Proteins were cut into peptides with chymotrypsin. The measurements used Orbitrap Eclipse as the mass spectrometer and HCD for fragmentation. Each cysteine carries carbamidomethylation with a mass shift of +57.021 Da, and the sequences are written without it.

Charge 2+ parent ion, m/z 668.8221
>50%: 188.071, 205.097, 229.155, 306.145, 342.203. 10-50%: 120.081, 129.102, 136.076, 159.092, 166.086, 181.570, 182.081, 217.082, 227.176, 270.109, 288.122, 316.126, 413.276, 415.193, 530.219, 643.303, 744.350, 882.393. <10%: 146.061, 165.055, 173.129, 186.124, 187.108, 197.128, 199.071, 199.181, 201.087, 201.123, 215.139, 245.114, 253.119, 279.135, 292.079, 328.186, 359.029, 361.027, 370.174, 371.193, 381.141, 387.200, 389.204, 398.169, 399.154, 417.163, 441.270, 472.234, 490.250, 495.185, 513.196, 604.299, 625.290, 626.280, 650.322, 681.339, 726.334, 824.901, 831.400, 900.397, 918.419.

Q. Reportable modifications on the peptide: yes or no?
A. The answer is no.

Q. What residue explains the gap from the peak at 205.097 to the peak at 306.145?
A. The step is 101.048; threonine (T) has residue mass 101.048 and matches it.

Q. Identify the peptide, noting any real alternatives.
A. SGGNVDLTSSITW (near certain, 99%)

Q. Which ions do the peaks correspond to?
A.
205.097,y(1)
306.145,y(2)
316.126,b(4)
415.193,b(5)
530.219,b(6)
643.303,b(7)
744.350,b(8)
831.400,b(9)
918.419,b(10)
398.169,b(5)-NH3
513.196,b(6)-NH3
625.290,b(7)-H2O
626.280,b(7)-NH3
726.334,b(8)-H2O
900.397,b(10)-H2O
387.200,a(5)
328.186,internal VDL
389.204,internal LTSS
159.092,imm. W

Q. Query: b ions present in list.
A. b4, b5, b6, b7, b8, b9 and b10.

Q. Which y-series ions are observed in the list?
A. y1 and y2.